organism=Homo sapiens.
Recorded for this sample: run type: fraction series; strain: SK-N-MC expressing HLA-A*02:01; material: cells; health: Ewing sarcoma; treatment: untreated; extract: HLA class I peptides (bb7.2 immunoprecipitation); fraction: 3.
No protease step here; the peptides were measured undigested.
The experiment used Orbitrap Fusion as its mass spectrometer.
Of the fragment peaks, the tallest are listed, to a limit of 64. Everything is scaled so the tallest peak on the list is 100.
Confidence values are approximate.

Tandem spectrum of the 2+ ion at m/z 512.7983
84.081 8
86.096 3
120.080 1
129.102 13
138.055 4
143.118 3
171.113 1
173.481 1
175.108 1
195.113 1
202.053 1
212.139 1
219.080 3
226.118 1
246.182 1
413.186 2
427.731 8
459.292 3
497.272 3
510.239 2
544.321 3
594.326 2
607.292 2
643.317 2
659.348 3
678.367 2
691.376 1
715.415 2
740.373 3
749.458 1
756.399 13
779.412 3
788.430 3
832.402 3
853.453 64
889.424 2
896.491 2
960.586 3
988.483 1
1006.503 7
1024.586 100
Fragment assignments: imm K-NH3 = 84.081, imm L/I = 86.096, imm F = 120.080, b2-CH4SO = 212.139, y2 = 246.182, b6 = 678.367, b7-CH4SO = 715.415, y7 = 749.458, b7 = 779.412, y8 = 896.491, p = 1024.586
Shortlist:
1. KM(+15.99)AALFTKV: 90%
Mods: oxidation on M2
Molecular formula: C47H81N11O12S
Theoretical neutral mass: 1023.5787 Da
Mass error: +3.3 ppm
Backbone bonds with an ion: 4 of 8
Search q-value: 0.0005
Species: Homo sapiens
Precursor neutral mass: 1023.582 Da